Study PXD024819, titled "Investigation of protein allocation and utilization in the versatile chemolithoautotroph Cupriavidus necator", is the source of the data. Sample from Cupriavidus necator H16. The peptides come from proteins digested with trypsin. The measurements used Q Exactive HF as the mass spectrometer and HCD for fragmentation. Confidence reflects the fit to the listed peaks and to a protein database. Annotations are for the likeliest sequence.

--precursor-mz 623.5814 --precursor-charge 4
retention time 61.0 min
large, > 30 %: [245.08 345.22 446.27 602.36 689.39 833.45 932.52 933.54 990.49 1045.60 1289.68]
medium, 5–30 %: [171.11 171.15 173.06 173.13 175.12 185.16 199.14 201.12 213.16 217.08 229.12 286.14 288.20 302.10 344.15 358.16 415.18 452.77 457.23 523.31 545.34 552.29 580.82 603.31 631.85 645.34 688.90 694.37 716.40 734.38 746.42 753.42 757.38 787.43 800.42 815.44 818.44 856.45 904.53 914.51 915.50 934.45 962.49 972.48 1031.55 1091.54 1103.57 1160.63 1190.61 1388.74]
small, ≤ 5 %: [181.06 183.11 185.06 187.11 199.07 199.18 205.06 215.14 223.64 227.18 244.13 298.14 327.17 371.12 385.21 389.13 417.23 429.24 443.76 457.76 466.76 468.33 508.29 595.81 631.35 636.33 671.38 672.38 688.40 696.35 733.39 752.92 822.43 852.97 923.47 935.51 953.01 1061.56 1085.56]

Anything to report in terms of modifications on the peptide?
None.

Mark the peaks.
y1 (175.12), y2 (288.20), y3 (345.22), y4 (446.27), y4^2 (223.64), y5 (545.34), y6 (602.36), y7 (689.39), y8 (818.44), y10 (990.49), y11 (1103.57), y11^2 (552.29), b2 (199.14), b4 (468.33), b6 (746.42), b7 (833.45), b7^2 (417.23), b8 (932.52), b8^2 (466.76), b9 (1045.60), b9^2 (523.31), b10 (1160.63), b10^2 (580.82), b11 (1289.68), b11^2 (645.34), b12 (1388.74), y4-17 (429.24), y7-18 (671.38), y8-18 (800.42), y10-18 (972.48), y11-18 (1085.56), b7-18 (815.44), b8-18 (914.51), b8-17 (915.50), b8-18^2 (457.76), b11-18^2 (636.33), a2 (171.15), a8 (904.53), internal LG (171.11), internal GD (173.06), internal VT-28 (173.13), internal VT-18 (183.11), internal VI-28 (185.16), internal SV (187.11), internal ES-18 (199.07), internal VT (201.12), internal VI (213.16), internal ES (217.08), internal LD (229.12), internal SGV (244.13), internal DE (245.08), internal LGD (286.14), internal GDE (302.10), internal DEV (344.15), internal LDE (358.16), internal VLGD (385.21), internal GDES (389.13), internal LGDE (415.18), internal VLDE (457.23)

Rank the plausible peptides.
VVIRYDSVLDEVLGDESGVTGIR - near certain

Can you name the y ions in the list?
y1, y2, y3, y4, y5, y6, y7, y8, y10 and y11.